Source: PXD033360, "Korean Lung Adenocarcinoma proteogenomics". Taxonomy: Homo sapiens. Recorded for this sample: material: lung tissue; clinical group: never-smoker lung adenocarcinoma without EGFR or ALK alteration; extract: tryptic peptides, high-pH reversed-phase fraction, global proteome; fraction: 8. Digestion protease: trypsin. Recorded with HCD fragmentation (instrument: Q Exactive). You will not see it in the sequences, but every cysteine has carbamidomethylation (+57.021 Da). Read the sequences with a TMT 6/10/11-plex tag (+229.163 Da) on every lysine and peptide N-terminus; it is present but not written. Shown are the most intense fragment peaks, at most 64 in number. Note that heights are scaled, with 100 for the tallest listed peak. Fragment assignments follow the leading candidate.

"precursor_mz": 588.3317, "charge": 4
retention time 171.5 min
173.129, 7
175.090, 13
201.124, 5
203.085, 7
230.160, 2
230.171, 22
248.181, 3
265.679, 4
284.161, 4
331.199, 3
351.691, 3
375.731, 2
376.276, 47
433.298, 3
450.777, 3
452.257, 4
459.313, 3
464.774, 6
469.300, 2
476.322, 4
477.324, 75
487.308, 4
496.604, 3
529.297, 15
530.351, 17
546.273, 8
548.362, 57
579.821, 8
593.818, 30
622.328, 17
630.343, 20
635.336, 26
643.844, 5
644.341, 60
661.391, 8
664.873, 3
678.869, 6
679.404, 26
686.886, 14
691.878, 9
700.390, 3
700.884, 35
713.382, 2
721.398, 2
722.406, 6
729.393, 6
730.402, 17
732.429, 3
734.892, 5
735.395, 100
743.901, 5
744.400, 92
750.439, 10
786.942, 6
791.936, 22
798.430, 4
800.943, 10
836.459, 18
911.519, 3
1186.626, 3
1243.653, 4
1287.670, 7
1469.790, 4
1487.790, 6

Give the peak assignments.
- y1, 376.276
- y2, 477.324
- y3, 548.362
- y4, 679.404
- y5, 750.439
- b3, 546.273
- b4^2, 351.691
- b6^2, 464.774
- b7^2, 529.297
- b8, 1186.626
- b8^2, 593.818
- b9, 1287.670
- b9^2, 644.341
- b10^2, 700.884
- b11, 1487.790
- b11^2, 744.400
- b12^2, 800.943
- b13^2, 836.459
- y2-18, 459.313
- y2-18^2, 230.160
- y3-18, 530.351
- y3-18^2, 265.679
- y4-18, 661.391
- y4-18^2, 331.199
- y5-18, 732.429
- b5-17, 798.430
- b6-17, 911.519
- b9-18^2, 635.336
- b10-18^2, 691.878
- b11-18, 1469.790
- b11-18^2, 735.395
- b12-18^2, 791.936
- int. IS-28, 173.129
- int. AM-28, 175.090
- int. IS, 201.124
- int. AM, 203.085
- whole tag, 230.171

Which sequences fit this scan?
NSDRLIEETISIAMATK, probability 99%

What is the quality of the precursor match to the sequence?
Error in ppm: -0.1 (calculated m/z 588.3318).

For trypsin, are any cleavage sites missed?
Yes; the enzyme missed 1, after R4.

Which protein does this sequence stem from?
Golgi SNAP receptor complex member 1 (GOSR1, O95249), residues 172 to 188.

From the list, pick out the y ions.
y1, y2, y3, y4 and y5.